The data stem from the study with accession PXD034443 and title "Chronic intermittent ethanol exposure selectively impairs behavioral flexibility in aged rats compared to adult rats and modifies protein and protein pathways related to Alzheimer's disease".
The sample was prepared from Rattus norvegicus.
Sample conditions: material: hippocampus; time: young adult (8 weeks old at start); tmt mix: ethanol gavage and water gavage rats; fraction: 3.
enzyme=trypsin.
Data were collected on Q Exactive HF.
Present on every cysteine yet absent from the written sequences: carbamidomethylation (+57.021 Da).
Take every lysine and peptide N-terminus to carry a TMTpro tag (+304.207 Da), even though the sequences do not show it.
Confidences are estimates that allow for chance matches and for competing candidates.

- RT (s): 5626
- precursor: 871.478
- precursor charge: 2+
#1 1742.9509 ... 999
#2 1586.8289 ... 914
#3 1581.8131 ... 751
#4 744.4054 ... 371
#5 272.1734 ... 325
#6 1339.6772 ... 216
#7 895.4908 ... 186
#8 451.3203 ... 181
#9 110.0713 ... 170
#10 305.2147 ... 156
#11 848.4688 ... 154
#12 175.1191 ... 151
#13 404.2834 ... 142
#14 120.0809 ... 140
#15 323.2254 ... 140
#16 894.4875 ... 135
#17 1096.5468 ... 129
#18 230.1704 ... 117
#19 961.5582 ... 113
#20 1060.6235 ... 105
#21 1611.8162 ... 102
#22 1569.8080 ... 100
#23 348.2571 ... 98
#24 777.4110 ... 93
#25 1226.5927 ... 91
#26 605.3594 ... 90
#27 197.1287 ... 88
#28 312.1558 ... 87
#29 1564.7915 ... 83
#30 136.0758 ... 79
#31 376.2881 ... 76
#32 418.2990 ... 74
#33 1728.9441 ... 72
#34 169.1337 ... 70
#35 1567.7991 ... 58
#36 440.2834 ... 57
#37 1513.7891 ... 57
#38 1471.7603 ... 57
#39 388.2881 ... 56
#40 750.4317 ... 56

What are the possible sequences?
VLESDLVMNVYR, very high, 99%

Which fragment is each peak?
- 175.1191: y1
- 894.4875: y7
- 1096.5468: y9
- 404.2834: b1
- 848.4688: b5
- 961.5582: b6
- 1060.6235: b7
- 376.2881: a1
- 136.0758: immonium Y
- 305.2147: intact tag

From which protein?
Fatty acid synthase (Fasn, P12785), residues 1489 to 1500.